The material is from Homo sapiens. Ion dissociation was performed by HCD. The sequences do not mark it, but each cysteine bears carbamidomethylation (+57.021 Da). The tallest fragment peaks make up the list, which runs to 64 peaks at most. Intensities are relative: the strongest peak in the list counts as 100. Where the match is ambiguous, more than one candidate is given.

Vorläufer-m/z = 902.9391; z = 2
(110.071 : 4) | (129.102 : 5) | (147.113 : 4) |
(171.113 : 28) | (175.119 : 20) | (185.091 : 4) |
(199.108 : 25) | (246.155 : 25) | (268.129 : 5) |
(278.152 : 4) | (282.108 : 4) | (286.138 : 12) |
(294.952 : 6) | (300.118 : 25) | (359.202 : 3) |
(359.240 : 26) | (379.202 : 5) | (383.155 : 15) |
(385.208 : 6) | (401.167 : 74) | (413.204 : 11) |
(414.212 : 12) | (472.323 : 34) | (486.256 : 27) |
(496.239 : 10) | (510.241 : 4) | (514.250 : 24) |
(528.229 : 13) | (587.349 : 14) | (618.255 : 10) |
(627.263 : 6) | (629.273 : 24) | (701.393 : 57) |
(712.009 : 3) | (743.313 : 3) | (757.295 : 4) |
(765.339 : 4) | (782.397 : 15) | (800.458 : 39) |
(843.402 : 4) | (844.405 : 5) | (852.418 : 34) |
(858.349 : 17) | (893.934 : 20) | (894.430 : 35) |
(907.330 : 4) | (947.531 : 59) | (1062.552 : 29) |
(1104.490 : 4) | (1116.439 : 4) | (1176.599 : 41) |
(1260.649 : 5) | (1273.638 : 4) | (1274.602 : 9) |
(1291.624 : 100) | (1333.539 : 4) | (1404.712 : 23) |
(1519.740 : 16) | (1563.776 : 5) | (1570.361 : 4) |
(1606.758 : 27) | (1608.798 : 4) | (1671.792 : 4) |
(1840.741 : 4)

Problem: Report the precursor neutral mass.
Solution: 1803.864 Da, obtained as 2 × (m/z − 1.00728).

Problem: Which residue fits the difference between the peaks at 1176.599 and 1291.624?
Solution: The spacing of 115.025 matches aspartate (D), whose residue mass is 115.027.

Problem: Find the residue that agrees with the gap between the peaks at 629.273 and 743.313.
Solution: The interval measures 114.040 and matches asparagine (N), residue mass 114.043.

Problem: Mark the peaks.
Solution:
175.119	y1
246.155	y2
359.240	y3
472.323	y4
587.349	y5
701.393	y6
800.458	y7
947.531	y8
1062.552	y9
1176.599	y10
1291.624	y11
1404.712	y12
1519.740	y13
1606.758	y14
852.418	y15^2+
199.108	b2
286.138	b3
401.167	b4
514.250	b5
629.273	b6
743.313	b7
858.349	b8
1104.490	b10
1333.539	b12
1274.602	y11-17
843.402	y15-18^2+
268.129	b3-18
383.155	b4-18
496.239	b5-18
171.113	a2
486.256	a5
893.934	precursor-18^2+
894.430	precursor-17^2+
185.091	internal-PS
282.108	internal-PSD-18
300.118	internal-PSD
413.204	internal-PSDI
528.229	internal-PSDID

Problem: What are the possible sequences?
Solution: TPSDIDNDFVNDIIAR
Reliability: near certain, 99%